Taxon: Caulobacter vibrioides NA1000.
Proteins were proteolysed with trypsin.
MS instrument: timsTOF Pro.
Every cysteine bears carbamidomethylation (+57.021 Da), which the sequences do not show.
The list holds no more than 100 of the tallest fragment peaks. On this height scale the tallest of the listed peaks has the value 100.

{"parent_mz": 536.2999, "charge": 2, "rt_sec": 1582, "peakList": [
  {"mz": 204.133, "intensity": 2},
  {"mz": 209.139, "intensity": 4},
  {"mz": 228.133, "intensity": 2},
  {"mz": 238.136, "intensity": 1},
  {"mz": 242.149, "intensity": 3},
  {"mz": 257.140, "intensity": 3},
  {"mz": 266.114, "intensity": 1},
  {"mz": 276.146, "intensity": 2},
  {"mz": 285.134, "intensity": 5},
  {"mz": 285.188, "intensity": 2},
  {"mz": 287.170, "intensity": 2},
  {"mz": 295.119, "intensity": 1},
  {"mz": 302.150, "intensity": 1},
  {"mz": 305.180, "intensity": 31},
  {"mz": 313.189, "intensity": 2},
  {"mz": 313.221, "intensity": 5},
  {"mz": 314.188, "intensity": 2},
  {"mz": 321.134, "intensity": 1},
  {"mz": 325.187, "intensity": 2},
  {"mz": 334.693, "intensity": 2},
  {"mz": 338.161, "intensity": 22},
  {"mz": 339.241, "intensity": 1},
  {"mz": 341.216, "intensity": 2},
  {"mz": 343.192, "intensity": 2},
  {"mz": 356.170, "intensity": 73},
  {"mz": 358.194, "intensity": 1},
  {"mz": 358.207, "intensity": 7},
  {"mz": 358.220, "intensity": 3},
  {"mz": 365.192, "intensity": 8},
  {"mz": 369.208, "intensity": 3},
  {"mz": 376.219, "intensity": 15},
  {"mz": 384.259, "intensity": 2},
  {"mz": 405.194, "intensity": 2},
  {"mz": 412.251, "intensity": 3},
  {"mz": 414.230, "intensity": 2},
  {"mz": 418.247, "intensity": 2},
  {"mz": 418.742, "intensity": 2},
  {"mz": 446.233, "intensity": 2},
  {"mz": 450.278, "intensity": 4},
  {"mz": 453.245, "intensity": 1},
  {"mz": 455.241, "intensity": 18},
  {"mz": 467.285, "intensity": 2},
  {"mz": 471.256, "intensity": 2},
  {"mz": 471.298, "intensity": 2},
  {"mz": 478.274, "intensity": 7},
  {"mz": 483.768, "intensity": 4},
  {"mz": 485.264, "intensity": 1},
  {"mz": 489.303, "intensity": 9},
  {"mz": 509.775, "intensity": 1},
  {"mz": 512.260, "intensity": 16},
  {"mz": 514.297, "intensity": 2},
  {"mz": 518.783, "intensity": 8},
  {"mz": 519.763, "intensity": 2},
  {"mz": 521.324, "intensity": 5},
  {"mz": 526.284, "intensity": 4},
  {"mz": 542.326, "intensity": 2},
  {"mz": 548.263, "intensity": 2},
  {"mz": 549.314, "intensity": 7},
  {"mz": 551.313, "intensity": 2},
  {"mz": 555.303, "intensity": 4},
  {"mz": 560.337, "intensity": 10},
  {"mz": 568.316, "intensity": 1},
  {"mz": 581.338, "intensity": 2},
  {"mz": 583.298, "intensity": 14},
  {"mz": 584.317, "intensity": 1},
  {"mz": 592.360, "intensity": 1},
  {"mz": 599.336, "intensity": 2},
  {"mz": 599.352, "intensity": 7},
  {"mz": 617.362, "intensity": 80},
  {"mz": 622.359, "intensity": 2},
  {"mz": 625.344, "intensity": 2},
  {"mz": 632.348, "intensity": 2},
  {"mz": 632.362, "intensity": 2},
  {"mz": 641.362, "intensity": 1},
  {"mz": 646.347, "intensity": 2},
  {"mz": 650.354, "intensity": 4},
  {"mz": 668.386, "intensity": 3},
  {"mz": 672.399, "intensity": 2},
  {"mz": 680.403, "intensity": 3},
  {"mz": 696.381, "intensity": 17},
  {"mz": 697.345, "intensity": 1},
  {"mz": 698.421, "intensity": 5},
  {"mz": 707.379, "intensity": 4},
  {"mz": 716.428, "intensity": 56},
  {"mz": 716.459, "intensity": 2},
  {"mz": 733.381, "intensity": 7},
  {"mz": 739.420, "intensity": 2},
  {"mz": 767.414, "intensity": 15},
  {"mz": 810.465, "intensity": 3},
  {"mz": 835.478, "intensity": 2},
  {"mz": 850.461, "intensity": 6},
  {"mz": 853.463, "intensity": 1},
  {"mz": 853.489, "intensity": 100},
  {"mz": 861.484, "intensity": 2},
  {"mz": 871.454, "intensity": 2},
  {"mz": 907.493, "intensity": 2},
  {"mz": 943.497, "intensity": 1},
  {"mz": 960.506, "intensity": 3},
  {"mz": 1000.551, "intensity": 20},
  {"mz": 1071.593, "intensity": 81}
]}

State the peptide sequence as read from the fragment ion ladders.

Precursor m/z 536.2999 at 2+ works out to 1070.585 Da neutral mass.

Series: y; read from: C-terminus; start: water plus a proton (19.018):
y2 204.133: +185.115 = perhaps G + K (order unknown)
y3 305.180: +101.047 = T
y4 376.219: +71.039 = A
y5 489.303: +113.084 = L/I
y6 560.337: +71.034 = A
y7 617.362: +57.025 = G
y8 716.428: +99.066 = V
y9 853.489: +137.061 = H
y10 1000.551: +147.062 = F
Last y -> MH+ (whole peptide): 71.04 = A

b-ion ladder, read starting at the N-terminus, from a single proton (1.007):
b 356.170: +355.163 = an unread stretch
b 455.241: +99.071 = V
b 512.260: +57.019 = G
b 583.298: +71.038 = A
b 696.381: +113.083 = L/I
b 767.414: +71.033 = A
Gap between the last b ion and the whole peptide (MH+, less water): 286.17 = an unread stretch

What the steps support is AFHVGALAT{185.115}; they leave the rest open. L is written for L/I.

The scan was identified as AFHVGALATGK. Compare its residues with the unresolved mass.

185.115: GK, 185.116 by calculation
Calculated mass 1070.587 Da; observed 1070.585 Da.

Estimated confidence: secure
Assigned peaks: 204.133 [y2+]; 228.133 [internal VGA]; 242.149 [internal GAL]; 257.140 [internal FH-CO]; 285.134 [internal FH]; 287.170 [y3-H2O+]; 305.180 [y3+]; 313.189 [internal GALA]; 338.161 [b3-H2O+]; 341.216 [internal VGAL]; 356.170 [b3+]; 358.207 [y4-H2O+]; 365.192 [internal HVGA]; 376.219 [y4+]; 418.247 [y9-H2O++]; 455.241 [b4+]; 471.298 [y5-H2O+]; 489.303 [y5+]; 512.260 [b5+]; 542.326 [y6-H2O+]; 555.303 [a6+]; 560.337 [y6+]; 583.298 [b6+]; 599.352 [y7-H2O+]; 617.362 [y7+]; 668.386 [a7+]; 696.381 [b7+]; 698.421 [y8-H2O+]; 716.428 [y8+]; 739.420 [a8+]; 767.414 [b8+]; 835.478 [y9-H2O+]; 850.461 [b9-H2O+]; 853.489 [y9+]; 1000.551 [y10+]; 1071.593 [prec+]